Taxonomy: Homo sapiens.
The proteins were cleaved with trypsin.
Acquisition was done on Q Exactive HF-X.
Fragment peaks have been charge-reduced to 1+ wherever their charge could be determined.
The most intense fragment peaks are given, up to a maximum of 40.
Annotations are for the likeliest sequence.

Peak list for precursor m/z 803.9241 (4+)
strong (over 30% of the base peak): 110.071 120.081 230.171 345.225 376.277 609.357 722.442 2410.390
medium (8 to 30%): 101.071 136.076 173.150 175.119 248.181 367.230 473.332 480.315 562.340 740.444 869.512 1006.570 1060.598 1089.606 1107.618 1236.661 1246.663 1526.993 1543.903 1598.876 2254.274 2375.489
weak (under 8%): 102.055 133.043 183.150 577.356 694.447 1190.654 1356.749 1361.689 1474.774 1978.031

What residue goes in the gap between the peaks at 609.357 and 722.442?
The residue mass of leucine or isoleucine (L/I) is 113.084, which matches the gap of 113.085.

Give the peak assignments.
175.12  y1 +R
345.23  y3 +LG
1060.60  y7
1246.66  y9 +AD
1361.69  y10 +D
1474.77  y11 +L
367.23  b1 +(tmt)-H
480.32  b2 +L
609.36  b3 +E
722.44  b4 +I
869.51  b5 +F
1006.57  b6 +H
1107.62  b7 +T
1236.66  b8 +E
1089.61  b7-H2O
694.45  a4
101.07  Q immonium
102.06  E immonium
110.07  H immonium
120.08  F immonium
230.17  cleaved tag

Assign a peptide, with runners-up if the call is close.
(tmt)-HLEIFHTEFQNLLDADK(tmt)NEDLGR
Certainty: 99%

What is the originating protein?
Cullin-1 (CUL1, Q13616), residues 299 to 321.

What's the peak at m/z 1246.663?
m/z 1246.663 is assigned as y9, that is, the last 9 residues (ADKNEDLGR), charge 1+.